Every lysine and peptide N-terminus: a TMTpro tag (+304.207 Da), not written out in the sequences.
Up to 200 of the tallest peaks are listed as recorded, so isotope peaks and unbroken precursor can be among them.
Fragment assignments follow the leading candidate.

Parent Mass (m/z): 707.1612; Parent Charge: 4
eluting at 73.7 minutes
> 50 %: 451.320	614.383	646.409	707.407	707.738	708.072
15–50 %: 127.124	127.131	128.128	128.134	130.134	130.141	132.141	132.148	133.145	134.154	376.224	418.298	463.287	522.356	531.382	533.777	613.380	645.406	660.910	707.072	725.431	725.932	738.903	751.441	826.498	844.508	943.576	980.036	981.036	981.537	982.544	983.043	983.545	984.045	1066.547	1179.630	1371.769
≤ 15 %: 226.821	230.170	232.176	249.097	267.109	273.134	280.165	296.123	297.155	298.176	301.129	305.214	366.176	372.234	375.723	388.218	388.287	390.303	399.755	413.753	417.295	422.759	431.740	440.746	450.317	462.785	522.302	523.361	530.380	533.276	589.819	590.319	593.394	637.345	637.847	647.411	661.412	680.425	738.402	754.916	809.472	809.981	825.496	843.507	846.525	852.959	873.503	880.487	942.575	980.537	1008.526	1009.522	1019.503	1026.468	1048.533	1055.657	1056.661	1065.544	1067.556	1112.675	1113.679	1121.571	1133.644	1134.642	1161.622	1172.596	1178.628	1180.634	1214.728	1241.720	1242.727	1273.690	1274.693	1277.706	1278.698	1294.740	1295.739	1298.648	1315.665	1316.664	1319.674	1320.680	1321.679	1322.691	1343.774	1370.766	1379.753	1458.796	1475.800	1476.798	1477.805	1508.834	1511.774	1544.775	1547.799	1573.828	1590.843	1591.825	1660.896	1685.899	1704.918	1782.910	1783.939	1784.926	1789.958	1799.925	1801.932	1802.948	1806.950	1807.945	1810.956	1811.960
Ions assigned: 451.320: y1; 522.356: y2; 593.394: y3; 680.425: y4; 809.472: y5; 660.910: b7 2+; 725.431: b8 2+; 873.503: b11 2+; 305.214: intact tag; 127.124: reporter; 127.131: reporter; 128.128: reporter; 128.134: reporter; 130.134: reporter; 130.141: reporter; 132.141: reporter; 132.148: reporter; 133.145: reporter; 134.154: reporter; 523.361: y2 M+1; 661.412: b7 2+ M+1; 725.932: b8 2+ M+1
Best match: NIGDALKEPAQSLAESAAK
ID confidence: good, 90%
Elemental formula: C105[13C]21H212N26[15N]6O39; Precursor mass error: +1.4 ppm; Share of listed intensity explained: 25%; Cleavages seen: 8 of 18; Neutral mass: 2824.616 Da; Residues whose order the peaks leave open: N1-K7, P9-Q11, S12-A14
Probable co-eluting peptide: LLDPTVIGEEHYK (3+, m/z 708.07): 531.382: b2; 614.383: y2; 646.409: b3; 751.441: y3; 844.508: b5; 880.487: y4; 943.576: b6; 1009.522: y5; 1056.661: b7; 1066.547: y6; 1113.679: b8; 1179.630: y7; 1242.727: b9; 1278.698: y8; 1371.769: b10; 1379.753: y9; 1476.798: y10; 1508.834: b11; 1591.825: y11; 1704.918: y12

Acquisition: The digest was prepared with trypsin. Which instrument? Orbitrap Fusion Lumos.